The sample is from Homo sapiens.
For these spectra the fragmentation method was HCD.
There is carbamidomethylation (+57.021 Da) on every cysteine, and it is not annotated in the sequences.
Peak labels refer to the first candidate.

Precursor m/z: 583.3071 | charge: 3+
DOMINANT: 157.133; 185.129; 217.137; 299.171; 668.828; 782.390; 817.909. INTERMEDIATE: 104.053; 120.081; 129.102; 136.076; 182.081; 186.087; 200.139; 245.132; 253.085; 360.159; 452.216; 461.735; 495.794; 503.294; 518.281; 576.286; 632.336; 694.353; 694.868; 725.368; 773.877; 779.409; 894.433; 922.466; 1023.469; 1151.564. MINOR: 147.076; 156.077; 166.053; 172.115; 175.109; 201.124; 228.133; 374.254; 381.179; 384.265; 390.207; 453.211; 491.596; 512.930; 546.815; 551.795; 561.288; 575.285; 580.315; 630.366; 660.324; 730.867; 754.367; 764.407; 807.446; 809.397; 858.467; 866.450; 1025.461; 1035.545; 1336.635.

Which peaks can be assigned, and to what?
668.83 is y11++; 157.13 is a2; 782.39 is y13++; 817.91 is y14++; 185.13 is b2; 299.17 is b3; 200.14 is internal-NI-CO; 129.10 is y1-H2O; 1023.47 is y8; 186.09 is internal-AN; 725.37 is y12++; 576.29 is y9++; 1151.56 is y9; 773.88 is y13-NH3++; 894.43 is y7; 779.41 is y6; 503.29 is y4; 632.34 is y5; 120.08 is F immonium; 809.40 is y14-NH3++; 580.32 is b6-NH3; 660.32 is y11-NH3++; 374.25 is y3; 1336.64 is y11; 228.13 is internal-NI; 390.21 is y6++

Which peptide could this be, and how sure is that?
1. LANIGQKEDFEEARK (99%)

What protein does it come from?
Argininosuccinate synthase (ASS1, P00966), residues 35 to 49.

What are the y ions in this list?
y3, y4, y5, y6, y7, y8, y9, y11, y12, y13 and y14.

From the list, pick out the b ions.
b2 and b3.

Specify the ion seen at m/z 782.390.
The ion observed at m/z 782.390 is y13++. It represents the last 13 residues (NIGQKEDFEEARK), charge 2+.